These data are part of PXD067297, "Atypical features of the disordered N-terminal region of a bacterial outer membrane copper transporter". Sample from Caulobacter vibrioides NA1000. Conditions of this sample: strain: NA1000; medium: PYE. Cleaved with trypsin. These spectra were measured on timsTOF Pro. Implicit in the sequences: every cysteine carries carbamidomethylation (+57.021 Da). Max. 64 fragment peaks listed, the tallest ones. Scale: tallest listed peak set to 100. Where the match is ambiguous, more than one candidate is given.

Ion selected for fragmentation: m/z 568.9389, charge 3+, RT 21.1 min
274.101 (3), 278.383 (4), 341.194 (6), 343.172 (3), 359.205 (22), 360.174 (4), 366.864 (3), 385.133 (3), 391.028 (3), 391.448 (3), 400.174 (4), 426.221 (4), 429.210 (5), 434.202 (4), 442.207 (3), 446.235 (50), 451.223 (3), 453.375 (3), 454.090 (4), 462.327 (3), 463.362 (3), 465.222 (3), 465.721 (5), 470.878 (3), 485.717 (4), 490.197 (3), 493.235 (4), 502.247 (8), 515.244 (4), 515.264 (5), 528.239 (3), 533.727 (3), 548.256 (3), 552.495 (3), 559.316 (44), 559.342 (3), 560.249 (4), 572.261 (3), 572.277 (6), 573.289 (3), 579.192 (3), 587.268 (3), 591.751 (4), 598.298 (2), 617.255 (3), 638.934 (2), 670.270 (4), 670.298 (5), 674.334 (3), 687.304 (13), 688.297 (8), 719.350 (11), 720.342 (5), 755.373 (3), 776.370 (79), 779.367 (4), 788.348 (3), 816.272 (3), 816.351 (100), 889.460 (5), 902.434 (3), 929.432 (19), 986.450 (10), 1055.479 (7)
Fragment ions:
b8 816.351
y7 776.370
y4 446.235
y5 559.316
y3 359.205
b9 929.432
b7 687.304
y6 719.350
b10 986.450
y3-H2O 341.194
b6 572.277
y4-NH3 429.210
y8 889.460
b5 515.264
b7-NH3 670.270
y6++ 360.174
internal TGD 274.101
b3 343.172
y11-NH3++ 587.268
b9++ 465.222
a8 788.348
Best match: RGEATGDEIGCISPSR (0.99)
Mods: only the fixed ones
Formula: C67H113N23O27S
Error: +3.0 ppm
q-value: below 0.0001
Protein match: Glutathione S-transferase (CCNA_02569, A0A0H3CA44)
Species: Caulobacter vibrioides
Neutral mass: 1703.795 Da
Order not fixed by the main ion series: R1-E3, A4-T5, P14-R16